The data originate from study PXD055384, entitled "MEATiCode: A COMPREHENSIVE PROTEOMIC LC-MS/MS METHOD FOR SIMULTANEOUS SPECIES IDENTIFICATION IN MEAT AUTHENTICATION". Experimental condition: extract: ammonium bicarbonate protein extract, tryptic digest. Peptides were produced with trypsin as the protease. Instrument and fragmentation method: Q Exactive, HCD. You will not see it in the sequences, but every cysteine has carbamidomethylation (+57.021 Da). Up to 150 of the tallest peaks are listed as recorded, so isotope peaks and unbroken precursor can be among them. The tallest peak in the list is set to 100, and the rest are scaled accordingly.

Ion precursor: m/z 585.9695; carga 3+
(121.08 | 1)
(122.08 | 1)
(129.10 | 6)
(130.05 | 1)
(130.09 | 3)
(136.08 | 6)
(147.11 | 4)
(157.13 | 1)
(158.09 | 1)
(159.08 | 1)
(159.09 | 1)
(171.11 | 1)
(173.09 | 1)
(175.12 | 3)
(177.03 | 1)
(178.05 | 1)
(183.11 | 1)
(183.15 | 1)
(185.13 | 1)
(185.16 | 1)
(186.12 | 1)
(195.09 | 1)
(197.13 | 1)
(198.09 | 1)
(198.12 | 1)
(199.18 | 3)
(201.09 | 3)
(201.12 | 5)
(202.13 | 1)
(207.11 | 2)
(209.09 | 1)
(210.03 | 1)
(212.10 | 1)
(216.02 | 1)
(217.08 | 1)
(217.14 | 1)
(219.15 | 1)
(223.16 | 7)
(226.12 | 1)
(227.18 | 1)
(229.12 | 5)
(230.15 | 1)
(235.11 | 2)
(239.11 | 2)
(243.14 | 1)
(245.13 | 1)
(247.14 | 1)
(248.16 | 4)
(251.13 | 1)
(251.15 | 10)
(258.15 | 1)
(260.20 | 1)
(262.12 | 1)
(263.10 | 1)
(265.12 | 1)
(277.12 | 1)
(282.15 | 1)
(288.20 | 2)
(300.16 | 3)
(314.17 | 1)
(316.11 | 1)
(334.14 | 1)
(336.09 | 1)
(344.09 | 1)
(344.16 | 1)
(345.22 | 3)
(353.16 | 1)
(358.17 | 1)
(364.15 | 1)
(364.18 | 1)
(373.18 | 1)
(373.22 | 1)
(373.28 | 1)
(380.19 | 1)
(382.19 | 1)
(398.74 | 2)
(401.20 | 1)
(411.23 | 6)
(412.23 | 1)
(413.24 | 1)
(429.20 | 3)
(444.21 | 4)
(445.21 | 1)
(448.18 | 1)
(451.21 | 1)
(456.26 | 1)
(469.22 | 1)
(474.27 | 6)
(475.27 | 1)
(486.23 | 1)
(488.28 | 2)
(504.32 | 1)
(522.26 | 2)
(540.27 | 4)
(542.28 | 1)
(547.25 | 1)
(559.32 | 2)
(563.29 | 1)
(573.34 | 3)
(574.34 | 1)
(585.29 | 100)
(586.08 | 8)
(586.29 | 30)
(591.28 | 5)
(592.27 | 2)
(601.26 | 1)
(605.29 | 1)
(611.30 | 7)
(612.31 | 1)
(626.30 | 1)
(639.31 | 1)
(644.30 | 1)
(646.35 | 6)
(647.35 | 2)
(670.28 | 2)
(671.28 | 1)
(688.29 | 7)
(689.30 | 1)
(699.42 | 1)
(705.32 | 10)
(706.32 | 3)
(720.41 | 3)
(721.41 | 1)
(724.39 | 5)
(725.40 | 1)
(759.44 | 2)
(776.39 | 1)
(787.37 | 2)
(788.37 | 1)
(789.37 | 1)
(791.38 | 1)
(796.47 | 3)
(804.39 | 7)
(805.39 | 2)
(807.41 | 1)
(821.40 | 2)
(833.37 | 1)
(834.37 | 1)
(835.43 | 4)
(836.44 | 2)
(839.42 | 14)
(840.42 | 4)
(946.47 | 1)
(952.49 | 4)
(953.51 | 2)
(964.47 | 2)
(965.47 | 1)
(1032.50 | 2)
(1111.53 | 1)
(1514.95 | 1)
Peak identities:
m/z 147.11: y1
m/z 248.16: y2
m/z 411.23: y3
m/z 540.27: y4
m/z 611.30: y5
m/z 724.39: y6
m/z 839.42: y7
m/z 952.49: y8
m/z 258.15: b2
m/z 373.18: b3
m/z 444.21: b4
m/z 591.28: b5
m/z 705.32: b6
m/z 353.16: b6++
m/z 804.39: b7
m/z 1032.50: b9
m/z 129.10: y1-H2O
m/z 130.09: y1-NH3
m/z 522.26: y4-H2O
m/z 821.40: y7-H2O
m/z 688.29: b6-NH3
m/z 787.37: b7-NH3
m/z 230.15: a2
m/z 563.29: a5
m/z 776.39: a7
m/z 157.13: int. LA-CO
m/z 173.09: int. AE-CO
m/z 185.13: int. LA
m/z 201.09: int. AE
m/z 201.12: int. LD-CO
m/z 229.12: int. LD
m/z 262.12: int. FN
m/z 265.12: int. YT
m/z 300.16: int. DLA
m/z 314.17: int. LAE
m/z 316.11: int. EDA
m/z 334.14: int. DAF
m/z 413.24: int. LDLA
m/z 429.20: int. DLAE
m/z 448.18: int. DAFN
m/z 474.27: int. FNVL
m/z 136.08: Y immonium
m/z 202.13: int. LD-CO M+1
m/z 412.23: y3 M+1
m/z 445.21: b4 M+1
m/z 475.27: int. FNVL M+1
m/z 612.31: y5 M+1
m/z 706.32: b6 M+1
m/z 788.37: b7-NH3 M+1
m/z 789.37: b7-NH3 M+2
m/z 805.39: b7 M+1
m/z 840.42: y7 M+1
Rank 1: KEDAFNVLDLAEYTK, probability 90%
Mods: none
Chemical formula: C79H122N18O27
Theoretical neutral mass: 1754.8727 Da
Error: +8.0 ppm
Cleavages seen: 13 of 14
Observed mass: 1754.887 Da
Residues the ladder does not order: K1-E2